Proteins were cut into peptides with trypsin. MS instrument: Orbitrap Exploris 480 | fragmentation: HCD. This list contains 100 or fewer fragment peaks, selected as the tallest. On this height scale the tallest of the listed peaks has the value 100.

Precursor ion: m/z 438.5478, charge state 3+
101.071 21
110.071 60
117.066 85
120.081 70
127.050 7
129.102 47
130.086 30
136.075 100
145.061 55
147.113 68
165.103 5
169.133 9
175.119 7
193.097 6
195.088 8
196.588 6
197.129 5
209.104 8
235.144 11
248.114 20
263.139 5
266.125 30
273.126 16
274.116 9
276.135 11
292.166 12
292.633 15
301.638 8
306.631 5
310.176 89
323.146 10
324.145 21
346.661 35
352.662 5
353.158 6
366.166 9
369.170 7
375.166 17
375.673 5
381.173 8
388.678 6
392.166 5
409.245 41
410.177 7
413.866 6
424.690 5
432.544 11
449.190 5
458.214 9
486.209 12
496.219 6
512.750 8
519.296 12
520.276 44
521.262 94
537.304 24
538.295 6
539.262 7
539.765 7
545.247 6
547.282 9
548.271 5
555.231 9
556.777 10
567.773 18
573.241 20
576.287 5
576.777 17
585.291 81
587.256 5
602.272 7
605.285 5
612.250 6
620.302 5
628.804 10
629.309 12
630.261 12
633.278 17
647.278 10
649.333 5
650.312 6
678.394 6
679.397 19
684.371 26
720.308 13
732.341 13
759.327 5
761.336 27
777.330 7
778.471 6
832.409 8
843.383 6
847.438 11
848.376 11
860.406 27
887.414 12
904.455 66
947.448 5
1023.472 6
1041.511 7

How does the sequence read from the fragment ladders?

For precursor m/z 438.5478 and charge 3+: neutral mass 1312.622 Da.

The y series goes from the C-terminus, and its starting value is water plus a proton (19.018):
y1 147.113: +128.095 = K
y2 310.176: +163.063 = Y
y3 409.245: +99.069 = V
y4 537.304: +128.059 = Q
y5 684.371: +147.067 = F
y6 847.438: +163.067 = Y
y7 904.455: +57.017 = G
y8 1041.511: +137.056 = H
Remaining mass between the last y ion and MH+: 272.12 = an unread stretch

Reading the b ions from the N-terminus, with a proton (1.007) as the start:
b2 145.061: +144.054 = a gap that could be G + S
b? 410.177: +265.116 = a gap that could be H + Q
b? 630.261: +220.084 = a gap that could be G + Y
b? 777.330: +147.069 = F

The complement of y 1041.511 lies 128.06 from b 145.061: a gap that could be Q, or A + G

That gives <144.054><128.06>HGYFQVYK; these steps do not settle the rest.

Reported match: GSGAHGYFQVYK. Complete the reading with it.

144.054 Da is GS, whose residues add up to 144.053.
128.06 Da is GA, whose residues add up to 128.059.
Total: 1312.620 Da calculated, 1312.622 Da from the precursor.

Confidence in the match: confident
What each peak is:
m/z 147.113: y1 +K
m/z 310.176: y2 +Y
m/z 409.245: y3 +V
m/z 537.304: y4 +Q
m/z 684.371: y5 +F
m/z 847.438: y6 +Y
m/z 904.455: y7 +G
m/z 1041.511: y8 +H
m/z 521.262: y8²⁺
m/z 556.777: y9²⁺ +A
m/z 585.291: y10²⁺ +G
m/z 628.804: y11²⁺ +S
m/z 145.061: b2 +GS
m/z 410.177: b5 +GAH
m/z 630.261: b7 +GY
m/z 777.330: b8 +F
m/z 129.102: y1-H2O
m/z 130.086: y1-NH3
m/z 292.166: y2-H2O
m/z 519.296: y4-H2O
m/z 520.276: y4-NH3
m/z 512.750: y8-NH3²⁺
m/z 548.271: y9-NH3²⁺
m/z 576.777: y10-NH3²⁺
m/z 127.050: b2-H2O
m/z 392.166: b5-H2O
m/z 196.588: b5-H2O²⁺
m/z 449.190: b6-H2O
m/z 612.250: b7-H2O
m/z 306.631: b7-H2O²⁺
m/z 759.327: b8-H2O
m/z 117.066: a2
m/z 602.272: a7
m/z 432.544: precursor-H2O³⁺
m/z 195.088: HG internal
m/z 209.104: AH internal
m/z 235.144: VY-CO internal
m/z 263.139: VY internal
m/z 266.125: GAH internal
m/z 276.135: FQ internal
m/z 323.146: GAHG internal
m/z 353.158: SGAH internal
m/z 496.219: GYFQ internal
m/z 101.071: imm. Q
m/z 110.071: imm. H
m/z 120.081: imm. F
m/z 136.075: imm. Y
m/z 629.309: y11²⁺+i